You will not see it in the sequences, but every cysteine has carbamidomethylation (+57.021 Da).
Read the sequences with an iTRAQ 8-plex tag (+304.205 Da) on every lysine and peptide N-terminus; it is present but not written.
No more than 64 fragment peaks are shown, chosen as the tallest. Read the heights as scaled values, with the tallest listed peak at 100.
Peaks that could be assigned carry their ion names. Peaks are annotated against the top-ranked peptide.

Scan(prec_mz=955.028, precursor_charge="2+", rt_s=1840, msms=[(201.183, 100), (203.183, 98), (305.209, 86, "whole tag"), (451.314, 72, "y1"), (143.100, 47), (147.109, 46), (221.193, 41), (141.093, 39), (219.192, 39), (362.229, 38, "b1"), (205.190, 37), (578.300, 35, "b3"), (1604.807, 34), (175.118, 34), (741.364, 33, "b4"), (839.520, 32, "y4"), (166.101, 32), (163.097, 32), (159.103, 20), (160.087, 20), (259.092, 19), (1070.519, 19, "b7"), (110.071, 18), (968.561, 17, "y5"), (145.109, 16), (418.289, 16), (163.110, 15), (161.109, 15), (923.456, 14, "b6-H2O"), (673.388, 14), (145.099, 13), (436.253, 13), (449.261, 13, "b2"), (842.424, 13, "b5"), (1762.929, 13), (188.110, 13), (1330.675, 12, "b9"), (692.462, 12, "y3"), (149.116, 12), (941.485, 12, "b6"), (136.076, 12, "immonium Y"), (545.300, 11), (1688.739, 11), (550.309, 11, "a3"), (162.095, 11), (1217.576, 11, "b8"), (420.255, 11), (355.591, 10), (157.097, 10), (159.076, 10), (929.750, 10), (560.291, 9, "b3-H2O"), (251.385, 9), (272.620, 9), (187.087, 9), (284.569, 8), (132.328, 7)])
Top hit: GSEYTVEFLQK (near certain)
Formula: C73[13C]14H137N19[15N]2O26 | Share of listed intensity explained: 33% | Bond coverage: 10 of 10 | Residues the ladder does not order: none

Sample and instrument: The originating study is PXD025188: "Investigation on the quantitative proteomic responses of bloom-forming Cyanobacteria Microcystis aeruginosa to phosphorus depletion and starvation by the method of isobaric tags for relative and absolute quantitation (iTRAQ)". Organism(s): Microcystis aeruginosa. Sample details: strain: FACHB-905; material: cells; medium: BG-11 with varied phosphorus; time: 7 days; mixed conditions: phosphorus 5.4 mg/L (2 replicates), 0.054 mg/L (3 replicates), 0 mg/L (3 replicates); fraction: SCX fraction 10. The protein sample was treated with trypsin for digestion. Instrument: Q Exactive HF (fragmentation by HCD).